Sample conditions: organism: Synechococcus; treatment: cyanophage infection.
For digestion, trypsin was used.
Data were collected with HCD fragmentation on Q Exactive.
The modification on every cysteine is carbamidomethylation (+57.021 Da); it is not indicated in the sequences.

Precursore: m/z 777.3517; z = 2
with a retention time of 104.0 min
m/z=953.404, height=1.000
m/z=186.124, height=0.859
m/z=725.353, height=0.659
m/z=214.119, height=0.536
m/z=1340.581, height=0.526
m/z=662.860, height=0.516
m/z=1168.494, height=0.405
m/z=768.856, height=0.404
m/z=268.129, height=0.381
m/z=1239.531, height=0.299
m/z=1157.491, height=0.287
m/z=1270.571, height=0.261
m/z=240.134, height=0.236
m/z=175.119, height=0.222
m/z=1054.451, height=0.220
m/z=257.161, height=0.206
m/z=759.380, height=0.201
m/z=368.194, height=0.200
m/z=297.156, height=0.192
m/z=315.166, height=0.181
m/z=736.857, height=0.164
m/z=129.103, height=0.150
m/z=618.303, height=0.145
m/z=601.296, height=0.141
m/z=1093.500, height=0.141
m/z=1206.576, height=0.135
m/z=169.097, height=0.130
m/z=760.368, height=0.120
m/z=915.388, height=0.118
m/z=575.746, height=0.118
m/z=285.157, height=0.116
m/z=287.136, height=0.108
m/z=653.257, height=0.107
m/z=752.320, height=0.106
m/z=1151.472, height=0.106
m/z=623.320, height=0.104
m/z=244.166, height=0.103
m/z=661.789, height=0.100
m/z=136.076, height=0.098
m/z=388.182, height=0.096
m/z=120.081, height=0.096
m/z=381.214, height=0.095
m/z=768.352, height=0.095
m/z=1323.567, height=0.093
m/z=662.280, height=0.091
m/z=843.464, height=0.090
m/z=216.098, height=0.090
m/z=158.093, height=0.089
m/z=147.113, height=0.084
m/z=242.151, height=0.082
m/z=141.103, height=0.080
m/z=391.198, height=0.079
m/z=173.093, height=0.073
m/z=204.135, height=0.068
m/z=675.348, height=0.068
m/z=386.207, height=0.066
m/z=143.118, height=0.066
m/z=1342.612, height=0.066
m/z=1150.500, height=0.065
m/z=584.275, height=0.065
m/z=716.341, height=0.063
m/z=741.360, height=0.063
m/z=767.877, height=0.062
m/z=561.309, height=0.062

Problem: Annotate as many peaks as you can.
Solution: 175.119 [y1+ +R], 953.404 [y7+], 1054.451 [y8+ +T], 1168.494 [y9+ +N], 1239.531 [y10+ +A], 1340.581 [y11+ +T], 214.119 [b2+ +NV], 315.166 [b3+ +T], 386.207 [b4+ +A], 601.296 [b6+ +NT], 158.093 [y1-NH3+], 287.136 [y2-NH3+], 1151.472 [y9-NH3+], 575.746 [y9-H2O++], 661.789 [y11-H2O++], 662.280 [y11-NH3++], 297.156 [b3-H2O+], 368.194 [b4-H2O+], 186.124 [a2+], 768.352 [precursor-H2O++], 173.093 [int(TA)], 216.098 [int(NT)], 388.182 [int(TANT)], 136.076 [imm. Y]

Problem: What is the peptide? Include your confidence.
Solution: NVTANTPEEMYER
P(correct): 99%

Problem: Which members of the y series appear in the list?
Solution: y1, y7, y8, y9, y10 and y11.

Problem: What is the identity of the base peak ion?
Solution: m/z 953.404 represents y7+, namely the last 7 residues (PEEMYER), charge 1+.

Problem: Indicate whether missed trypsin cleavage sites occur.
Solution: None.

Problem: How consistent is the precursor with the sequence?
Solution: Expected m/z 777.3487; deviation +3.9 ppm.